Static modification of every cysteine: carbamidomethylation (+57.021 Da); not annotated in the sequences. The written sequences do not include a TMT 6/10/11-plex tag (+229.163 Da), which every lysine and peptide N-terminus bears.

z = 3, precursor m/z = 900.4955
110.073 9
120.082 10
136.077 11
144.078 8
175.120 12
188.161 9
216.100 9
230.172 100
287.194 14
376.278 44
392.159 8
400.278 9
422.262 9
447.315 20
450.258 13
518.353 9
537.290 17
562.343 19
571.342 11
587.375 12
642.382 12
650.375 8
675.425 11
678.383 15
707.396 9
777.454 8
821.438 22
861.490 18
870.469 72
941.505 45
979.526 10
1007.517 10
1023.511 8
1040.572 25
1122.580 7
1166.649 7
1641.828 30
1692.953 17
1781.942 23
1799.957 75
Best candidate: GAAAAAGNGAVAALSQSQLGELGEK
Posterior probability: 90%
Mods: only the fixed ones; Elemental formula: C109[13C]8H197N31[15N]2O39; Theoretical neutral mass: 2698.4656 Da; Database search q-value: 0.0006; Precursor neutral mass: 2698.465 Da; Order taken from the database: G7-G9, A12-L19, G20-E21, G23-E24
Fragment annotation: 230.172 [tag ion] | 287.194 [b1] | 376.278 [y1] | 562.343 [y3] | 571.342 [b5] | 642.382 [b6] | 675.425 [y4] | 861.490 [y6] | 870.469 [b9] | 941.505 [b10] | 1040.572 [b11]

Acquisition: The specimen is from Cupriavidus necator H16. Protein digestion was performed with trypsin. Data acquired on Q Exactive. Note that fragments of known charge are reported as if singly charged.